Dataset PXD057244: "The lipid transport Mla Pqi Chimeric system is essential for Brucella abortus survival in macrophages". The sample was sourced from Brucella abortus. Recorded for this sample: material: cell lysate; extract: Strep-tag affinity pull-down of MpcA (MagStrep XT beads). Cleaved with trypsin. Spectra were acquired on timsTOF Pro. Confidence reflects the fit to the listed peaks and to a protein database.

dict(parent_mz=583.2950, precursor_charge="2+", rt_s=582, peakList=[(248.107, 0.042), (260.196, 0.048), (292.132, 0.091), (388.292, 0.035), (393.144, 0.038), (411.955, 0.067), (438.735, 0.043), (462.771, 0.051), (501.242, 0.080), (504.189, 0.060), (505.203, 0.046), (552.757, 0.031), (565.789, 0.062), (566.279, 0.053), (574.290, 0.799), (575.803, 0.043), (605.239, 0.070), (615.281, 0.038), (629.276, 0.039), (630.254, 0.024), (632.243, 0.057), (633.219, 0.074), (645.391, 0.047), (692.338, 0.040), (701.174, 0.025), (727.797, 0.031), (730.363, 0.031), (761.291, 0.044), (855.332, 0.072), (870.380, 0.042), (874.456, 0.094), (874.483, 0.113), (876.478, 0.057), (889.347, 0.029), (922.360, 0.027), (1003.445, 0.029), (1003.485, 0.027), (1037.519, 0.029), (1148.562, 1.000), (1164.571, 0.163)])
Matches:
* QYGGDEQKIK, probability 99%
Formula: C50H80N14O18
Theoretical neutral mass: 1164.5775 Da
Error: -1.8 ppm
Backbone bonds with an ion: 5 of 9
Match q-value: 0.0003
Source protein: Sulfate ABC transporter, sulfate-binding protein (BruAb1_0104, Q57FR4)
Protein positions: 175-184
Measured neutral mass: 1164.575 Da
Stretches of unproven order: G3-D5, E6-Q7, I9-K10
Fragment ions: 260.196: y2+ | 292.132: b2+ | 388.292: y3+ | 501.242: b9-H2O++ | 574.290: parent-H2O++ | 632.243: b6-H2O+ | 633.219: b6-NH3+ | 645.391: y5+ | 874.456: y8+ | 1037.519: y9+